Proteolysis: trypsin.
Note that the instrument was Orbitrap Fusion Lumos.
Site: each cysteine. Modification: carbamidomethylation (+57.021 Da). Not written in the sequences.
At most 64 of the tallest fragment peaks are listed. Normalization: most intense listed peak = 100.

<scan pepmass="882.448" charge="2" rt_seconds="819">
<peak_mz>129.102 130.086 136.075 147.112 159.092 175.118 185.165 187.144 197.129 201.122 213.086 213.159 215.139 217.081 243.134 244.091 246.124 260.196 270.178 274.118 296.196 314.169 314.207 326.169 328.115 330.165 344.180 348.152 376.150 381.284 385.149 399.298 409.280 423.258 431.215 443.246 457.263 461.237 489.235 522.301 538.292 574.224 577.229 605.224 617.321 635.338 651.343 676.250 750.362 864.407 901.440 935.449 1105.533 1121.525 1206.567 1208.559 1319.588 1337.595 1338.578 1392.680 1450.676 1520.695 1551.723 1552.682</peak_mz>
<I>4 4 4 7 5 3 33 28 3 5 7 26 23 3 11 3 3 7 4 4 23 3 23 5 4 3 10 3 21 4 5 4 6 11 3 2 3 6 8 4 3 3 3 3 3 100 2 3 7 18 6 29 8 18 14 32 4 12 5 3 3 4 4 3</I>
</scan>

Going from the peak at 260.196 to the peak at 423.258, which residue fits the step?
Delta = 163.062; match: tyrosine (Y) (residue mass 163.063).

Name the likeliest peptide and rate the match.
  LVTLESWANDPDYLK 99%

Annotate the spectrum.
- 129.102: y1-H2O
- 130.086: y1-NH3
- 136.075: imm. Y
- 147.112: y1
- 159.092: imm. W
- 185.165: a2
- 187.144: internal TL-CO
- 197.129: internal TL-H2O
- 201.122: internal VT
- 213.086: internal DP
- 213.159: b2
- 215.139: internal TL
- 217.081: internal ES
- 243.134: internal LE
- 246.124: internal SW-CO
- 260.196: y2
- 274.118: internal SW
- 296.196: b3-H2O
- 314.207: b3
- 326.169: internal TLE-H2O
- 328.115: internal DPD
- 330.165: internal LES
- 344.180: internal TLE
- 376.150: internal PDY
- 409.280: b4-H2O
- 423.258: y3
- 431.215: internal TLES
- 443.246: internal VTLE
- 489.235: internal PDYL
- 538.292: y4
- 617.321: y5-H2O
- 635.338: y5
- 750.362: y6
- 864.407: y7
- 935.449: y8
- 1121.525: y9
- 1208.559: y10
- 1319.588: y11-H2O
- 1337.595: y11
- 1450.676: y12
- 1551.723: y13

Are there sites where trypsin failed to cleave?
None.

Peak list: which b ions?
b2 and b3.

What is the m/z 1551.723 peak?
Peak at m/z 1551.723, assigned y13: the last 13 residues (TLESWANDPDYLK), charge 1+.